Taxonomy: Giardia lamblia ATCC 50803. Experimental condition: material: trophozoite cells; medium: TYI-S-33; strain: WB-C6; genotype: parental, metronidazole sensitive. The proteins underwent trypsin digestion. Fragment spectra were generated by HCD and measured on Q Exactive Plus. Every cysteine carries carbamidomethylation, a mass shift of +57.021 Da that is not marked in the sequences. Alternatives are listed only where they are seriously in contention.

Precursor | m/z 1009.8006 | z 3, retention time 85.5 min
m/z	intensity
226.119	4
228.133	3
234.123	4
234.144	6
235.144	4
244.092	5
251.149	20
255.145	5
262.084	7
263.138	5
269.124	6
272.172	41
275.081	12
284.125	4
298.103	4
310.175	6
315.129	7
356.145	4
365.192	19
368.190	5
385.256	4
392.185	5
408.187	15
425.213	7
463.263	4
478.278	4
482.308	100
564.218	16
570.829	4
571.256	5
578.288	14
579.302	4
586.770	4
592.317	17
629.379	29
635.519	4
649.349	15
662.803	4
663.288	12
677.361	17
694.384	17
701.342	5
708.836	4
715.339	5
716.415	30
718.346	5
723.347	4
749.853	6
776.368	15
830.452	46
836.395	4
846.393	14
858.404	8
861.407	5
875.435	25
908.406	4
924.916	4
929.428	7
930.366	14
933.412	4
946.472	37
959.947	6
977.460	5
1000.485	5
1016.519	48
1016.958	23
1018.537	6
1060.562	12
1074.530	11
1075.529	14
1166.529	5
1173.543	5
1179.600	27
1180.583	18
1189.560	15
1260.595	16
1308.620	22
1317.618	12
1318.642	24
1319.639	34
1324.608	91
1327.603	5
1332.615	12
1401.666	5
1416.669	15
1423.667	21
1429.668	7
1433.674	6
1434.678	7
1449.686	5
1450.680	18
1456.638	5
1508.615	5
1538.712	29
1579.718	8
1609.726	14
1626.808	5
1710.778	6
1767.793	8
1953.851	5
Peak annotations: 272.17 -> y2; 385.26 -> y3; 482.31 -> y4; 629.38 -> y5; 716.42 -> y6; 830.45 -> y7; 1016.52 -> y8; 1179.60 -> y9; 1308.62 -> y10; 1423.67 -> y11; 1538.71 -> y12; 1609.73 -> y13; 1710.78 -> y14; 1767.79 -> y15; 1953.85 -> y17; 251.15 -> b2; 365.19 -> b3; 478.28 -> b4; 592.32 -> b5; 649.35 -> b6; 875.44 -> b8; 946.47 -> b9; 1074.53 -> b10; 1189.56 -> b11; 1260.60 -> b12; 1317.62 -> b13; 924.92 -> b18++; 255.15 -> y2-NH3; 858.40 -> b8-NH3; 586.77 -> b11-NH3++; 228.13 -> int NI; 244.09 -> int QD; 269.12 -> int NGP; 284.13 -> int GPE; 315.13 -> int AQD; 1075.53 -> b10 M+1
Sequence: LHNINGPEAQDAGTADDEYWNSFPLPR 0.99
Modified residues: none | Elemental formula: C133H191N37O45 | Theoretical neutral mass: 3026.3795 Da | Precursor error: +0.2 ppm | Share of listed intensity explained: 52% | Backbone bonds with an ion: 23 of 26 | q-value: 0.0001 | From protein: FtsJ cell division protein (GL50803_0016993, A8BBN3) | Residues: 703-729 | Protein's organism: Giardia intestinalis | Measured neutral mass: 3026.380 Da | Order taken from the database: L1-H2, P7-E8, P26-R27